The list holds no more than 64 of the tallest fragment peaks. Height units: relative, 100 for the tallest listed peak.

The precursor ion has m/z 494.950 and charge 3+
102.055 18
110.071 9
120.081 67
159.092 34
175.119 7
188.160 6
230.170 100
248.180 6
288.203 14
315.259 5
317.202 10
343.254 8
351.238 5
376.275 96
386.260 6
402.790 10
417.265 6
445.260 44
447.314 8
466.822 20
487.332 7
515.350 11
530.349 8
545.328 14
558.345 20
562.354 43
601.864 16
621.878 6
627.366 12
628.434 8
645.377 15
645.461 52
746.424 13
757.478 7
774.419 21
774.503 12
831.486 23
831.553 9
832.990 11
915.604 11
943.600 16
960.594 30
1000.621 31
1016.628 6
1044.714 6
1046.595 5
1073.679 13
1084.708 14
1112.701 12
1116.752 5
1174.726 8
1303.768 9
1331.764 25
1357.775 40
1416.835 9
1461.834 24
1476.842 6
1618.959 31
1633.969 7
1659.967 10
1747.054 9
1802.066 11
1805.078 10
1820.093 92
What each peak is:
376.28,y1
562.35,y2
317.20,b1
445.26,b2
558.35,b3
645.38,b4
774.42,b5
545.33,y2-NH3
627.37,b4-H2O
417.27,a2
530.35,a3
746.42,a5
102.06,imm(E)
120.08,imm(F)
159.09,imm(W)
230.17,tag ion
Matches:
- (+229.16)-SQLSEFWK(+229.16) (0.99)
Modified residues: a TMT 6/10/11-plex tag on the N-terminus and a TMT 6/10/11-plex tag on K8; Calculated mass: 1481.8284 Da; Protein match: Cathepsin E (CTSE, P14091); Residues: 40-47; Organism: Homo sapiens; Observed mass: 1481.828 Da; Residues whose order the peaks leave open: none

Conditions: The material is from Homo sapiens. The sample: material: esophageal biopsy; multiplexed: Barrett's esophagus, paired adjacent normal and non-Barrett's control biopsies. The enzyme used for digestion was trypsin. MS/MS acquired on Q Exactive HF-X. Fragment m/z values are singly charged equivalents where a charge could be assigned, and as recorded otherwise.